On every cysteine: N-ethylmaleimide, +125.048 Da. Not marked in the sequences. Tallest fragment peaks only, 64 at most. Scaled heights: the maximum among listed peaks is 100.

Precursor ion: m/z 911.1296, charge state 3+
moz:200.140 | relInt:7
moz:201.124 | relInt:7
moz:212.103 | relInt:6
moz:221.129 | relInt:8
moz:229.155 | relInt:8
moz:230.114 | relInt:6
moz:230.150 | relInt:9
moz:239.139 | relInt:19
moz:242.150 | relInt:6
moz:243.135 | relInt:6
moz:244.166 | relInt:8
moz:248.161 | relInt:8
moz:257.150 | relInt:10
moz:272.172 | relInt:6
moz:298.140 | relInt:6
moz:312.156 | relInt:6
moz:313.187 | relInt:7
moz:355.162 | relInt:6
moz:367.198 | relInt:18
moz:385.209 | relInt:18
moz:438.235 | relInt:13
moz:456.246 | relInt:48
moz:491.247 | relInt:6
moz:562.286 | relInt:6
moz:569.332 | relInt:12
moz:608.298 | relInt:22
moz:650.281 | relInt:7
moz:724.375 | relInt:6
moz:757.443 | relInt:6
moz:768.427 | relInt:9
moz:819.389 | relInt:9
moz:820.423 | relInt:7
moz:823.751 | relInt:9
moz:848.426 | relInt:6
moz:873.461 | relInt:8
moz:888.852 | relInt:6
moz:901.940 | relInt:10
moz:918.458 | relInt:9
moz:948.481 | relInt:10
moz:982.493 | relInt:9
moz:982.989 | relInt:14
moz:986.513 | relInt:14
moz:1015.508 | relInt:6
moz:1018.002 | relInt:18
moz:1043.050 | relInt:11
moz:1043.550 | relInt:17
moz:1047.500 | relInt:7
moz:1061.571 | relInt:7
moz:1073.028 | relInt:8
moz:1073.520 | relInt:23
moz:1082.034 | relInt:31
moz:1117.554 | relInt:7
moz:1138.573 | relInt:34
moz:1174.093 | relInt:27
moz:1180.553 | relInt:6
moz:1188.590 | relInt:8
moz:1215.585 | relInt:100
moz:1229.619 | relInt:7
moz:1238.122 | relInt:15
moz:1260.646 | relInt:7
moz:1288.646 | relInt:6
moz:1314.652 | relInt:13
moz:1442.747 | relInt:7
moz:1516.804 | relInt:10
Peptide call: [Acetyl]-LTQAIQAADYATKVPAEVQEANETK, highly likely, 85%; else other, less likely, 15%
Chemical formula: C118H191N31O43; Calculated mass: 2730.3712 Da; Precursor mass error: -1.5 ppm; Share of listed intensity explained: 75%; Cleavages seen: 18 of 24; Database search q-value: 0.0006; Observed mass: 2730.367 Da; Order not shown by the fragments: A8-Y10, P15-A16, Q19-E20, N22-E23, T24-K25
Fragment ions:
1215.59 y11
456.25 b4
1138.57 y21 2+
1082.03 y20 2+
1174.09 y22 2+
1073.52 y20-NH3 2+
608.30 y11 2+
239.14 b2-H2O
385.21 b3
367.20 b3-H2O
1018.00 y19 2+
1238.12 y23 2+
982.99 y18 2+ isotope
438.24 b4-H2O
1314.65 y12
569.33 b5
1516.80 b14
257.15 b2
230.15 y2-H2O
768.43 b7
819.39 y7
982.49 y18 2+
918.46 y8
1073.03 y20-H2O 2+
1188.59 b11
229.16 a2
248.16 y2
1229.62 y23-NH3 2+
1117.55 b10
1047.50 y9
313.19 internal-QAI
1442.75 y13
212.10 internal-TQ-H2O
242.15 internal-IQ
562.29 y5
298.14 internal-PAE
230.11 internal-TQ
491.25 y4
1288.65 y24 2+

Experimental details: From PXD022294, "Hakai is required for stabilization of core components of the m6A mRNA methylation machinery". The sample was taken from Drosophila melanogaster. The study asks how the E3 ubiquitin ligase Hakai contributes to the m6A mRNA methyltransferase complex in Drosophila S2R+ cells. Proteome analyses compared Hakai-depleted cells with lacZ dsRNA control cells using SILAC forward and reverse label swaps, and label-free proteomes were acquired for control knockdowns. Recorded for this sample: strain: S2R+; material: cells; genotype: control knockdown (lacZ dsRNA). The peptides result from digestion with trypsin. For these measurements the instrument was Q Exactive Plus and fragmentation was done by HCD.